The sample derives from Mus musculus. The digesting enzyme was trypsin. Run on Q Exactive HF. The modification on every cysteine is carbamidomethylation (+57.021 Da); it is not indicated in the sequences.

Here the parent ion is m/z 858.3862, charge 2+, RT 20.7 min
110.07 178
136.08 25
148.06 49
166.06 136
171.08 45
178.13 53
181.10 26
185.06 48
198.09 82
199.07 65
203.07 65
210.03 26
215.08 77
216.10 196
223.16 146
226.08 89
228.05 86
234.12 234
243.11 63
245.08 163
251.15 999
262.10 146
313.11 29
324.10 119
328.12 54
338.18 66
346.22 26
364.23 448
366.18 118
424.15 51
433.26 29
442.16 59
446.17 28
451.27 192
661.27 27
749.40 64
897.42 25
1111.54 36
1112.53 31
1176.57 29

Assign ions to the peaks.
imm. H 110.07; y1 148.06; int TN-H2O 198.09; int TN 216.10; a2 223.16; int NQ 243.11; y2-NH3 245.08; b2 251.15; y2 262.10; int HIS 338.18; b3-H2O 346.22; b3 364.23; b4-H2O 433.26; int PSNM(+15.99) 446.17; b4 451.27; b7 749.40

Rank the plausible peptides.
LHISPSNM(+15.99)TNQNTNE (prob. 0.99)